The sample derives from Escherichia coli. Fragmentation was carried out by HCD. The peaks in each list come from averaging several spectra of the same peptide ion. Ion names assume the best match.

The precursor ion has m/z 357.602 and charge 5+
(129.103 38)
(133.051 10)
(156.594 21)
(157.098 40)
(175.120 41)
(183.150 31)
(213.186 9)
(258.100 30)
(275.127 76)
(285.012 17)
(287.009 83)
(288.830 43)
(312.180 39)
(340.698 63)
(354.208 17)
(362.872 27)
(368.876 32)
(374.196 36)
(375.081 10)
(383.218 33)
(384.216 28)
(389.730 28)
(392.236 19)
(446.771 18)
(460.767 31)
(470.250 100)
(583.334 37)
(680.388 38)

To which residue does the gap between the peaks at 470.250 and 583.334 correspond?
Observed 113.084, residue mass 113.084, matched to leucine or isoleucine (L/I).

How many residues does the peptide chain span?
It has 16 residues.

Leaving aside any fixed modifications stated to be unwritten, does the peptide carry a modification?
No modifications to list.

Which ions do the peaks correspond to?
y2²⁺: 156.594
y1: 175.120
b2: 275.127
y8³⁺: 288.830
y2: 312.180
y6²⁺: 340.698
b10³⁺: 368.876
b3: 374.196
y3: 383.218
y7²⁺: 384.216
b7²⁺: 392.236
b8²⁺: 460.767
y4: 470.250
y5: 583.334
y6: 680.388

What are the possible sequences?
* HHVLKAPHPSPLSAHR (prob. 0.99)

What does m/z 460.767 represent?
m/z 460.767 represents b8²⁺, namely the first 8 residues (HHVLKAPH), charge 2+.

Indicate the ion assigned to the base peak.
m/z 470.250 is y4: the last 4 residues (SAHR), charge 1+.

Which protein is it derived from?
Uracil-DNA glycosylase (ung, P12295), residues 180 to 195.

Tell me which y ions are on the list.
y1, y2, y3, y4, y5, y6, y7 and y8.